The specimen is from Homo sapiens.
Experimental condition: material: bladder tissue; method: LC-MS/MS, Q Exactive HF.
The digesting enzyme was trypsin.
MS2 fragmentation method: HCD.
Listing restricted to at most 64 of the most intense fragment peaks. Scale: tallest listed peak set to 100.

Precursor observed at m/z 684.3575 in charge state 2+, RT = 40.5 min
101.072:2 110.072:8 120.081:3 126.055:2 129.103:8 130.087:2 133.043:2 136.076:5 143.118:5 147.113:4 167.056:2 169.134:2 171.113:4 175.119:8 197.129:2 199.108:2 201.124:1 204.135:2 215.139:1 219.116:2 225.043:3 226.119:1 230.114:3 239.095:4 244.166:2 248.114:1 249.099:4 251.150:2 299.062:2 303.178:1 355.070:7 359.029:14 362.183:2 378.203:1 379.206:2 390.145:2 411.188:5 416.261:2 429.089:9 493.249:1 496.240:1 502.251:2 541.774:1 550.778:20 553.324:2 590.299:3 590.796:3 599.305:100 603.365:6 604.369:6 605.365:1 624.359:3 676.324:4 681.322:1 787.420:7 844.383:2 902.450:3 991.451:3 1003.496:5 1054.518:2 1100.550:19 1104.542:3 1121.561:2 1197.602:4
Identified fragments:
y1: 175.12
y2: 303.18
y3: 416.26
y4: 553.32
y5: 624.36
y6: 787.42
y7: 902.45
y8: 1003.50
y8++: 502.25
y9: 1100.55
y9++: 550.78
y10: 1197.60
y10++: 599.31
b2: 171.11
y8-H2O++: 493.25
y9-H2O++: 541.77
y10-H2O++: 590.30
y10-NH3++: 590.80
a2: 143.12
int(PT): 199.11
int(HL): 251.15
int(HLQ): 379.21
int(PPTD): 411.19
Imm-Q: 101.07
Imm-H: 110.07
Imm-Y: 136.08
ID: GLPPTDYAHLQR
Confidence in the match: 99%
Mass error: +0.8 ppm; Bond coverage: 10 of 11; Protein match: Oxysterol-binding protein-related protein 7 (OSBPL7, Q9BZF2); Taxon: Homo sapiens; Residues whose order the peaks leave open: G1-L2